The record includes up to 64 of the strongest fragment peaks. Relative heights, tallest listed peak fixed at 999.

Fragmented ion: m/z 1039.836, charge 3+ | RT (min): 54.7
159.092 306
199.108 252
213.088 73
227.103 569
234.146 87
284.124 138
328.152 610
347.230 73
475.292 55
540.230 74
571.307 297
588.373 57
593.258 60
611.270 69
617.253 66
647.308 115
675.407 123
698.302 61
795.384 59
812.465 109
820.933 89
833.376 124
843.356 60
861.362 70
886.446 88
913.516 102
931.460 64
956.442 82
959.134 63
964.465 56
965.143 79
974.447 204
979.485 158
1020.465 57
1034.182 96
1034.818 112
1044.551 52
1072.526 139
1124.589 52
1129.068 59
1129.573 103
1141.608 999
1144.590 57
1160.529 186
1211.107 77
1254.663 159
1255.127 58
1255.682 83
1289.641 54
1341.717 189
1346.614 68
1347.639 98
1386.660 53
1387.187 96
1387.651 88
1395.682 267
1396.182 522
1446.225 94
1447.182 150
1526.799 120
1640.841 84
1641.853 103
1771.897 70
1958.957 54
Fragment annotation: 234.146 (y2), 347.230 (y3), 475.292 (y4), 588.373 (y5), 675.407 (y6), 812.465 (y7), 913.516 (y8), 1044.551 (y9), 1141.608 (y10), 571.307 (y10++), 1341.717 (y12), 1526.799 (y14), 1640.841 (y15), 820.933 (y15++), 1771.897 (y16), 886.446 (y16++), 979.485 (y17++), 1072.526 (y18++), 1129.068 (y19++), 1289.641 (y22++), 1395.682 (y24++), 1446.225 (y25++), 964.465 (y25+++), 227.103 (b2), 328.152 (b3), 540.230 (b5), 611.270 (b6), 698.302 (b7), 861.362 (b8), 974.447 (b9), 1160.529 (b10), 1346.614 (b11), 1124.589 (y10-NH3), 1386.660 (y24-H2O++), 593.258 (b6-H2O), 843.356 (b8-H2O), 956.442 (b9-H2O), 199.108 (a2), 213.088 (internal PD), 284.124 (internal PDA), 647.308 (internal PDASYL), 159.092 (immonium W), 1129.573 (y19++ isotope), 1396.182 (y24++ isotope), 1641.853 (y15 isotope)
Top hit: PETPDASYLWWMNGQSLPMTHSLQLSK, probability 0.99
Elemental formula: C140H209N35O42S2
Monoisotopic mass: 3116.4736 Da
Backbone bonds with an ion: 21 of 26
Species: Homo sapiens
Precursor neutral mass: 3116.486 Da
Residues whose order the peaks leave open: P1-E2, P4-D5, G14-Q15, S16-L17, S26-K27

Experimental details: The material is from Homo sapiens. Fragmented using HCD.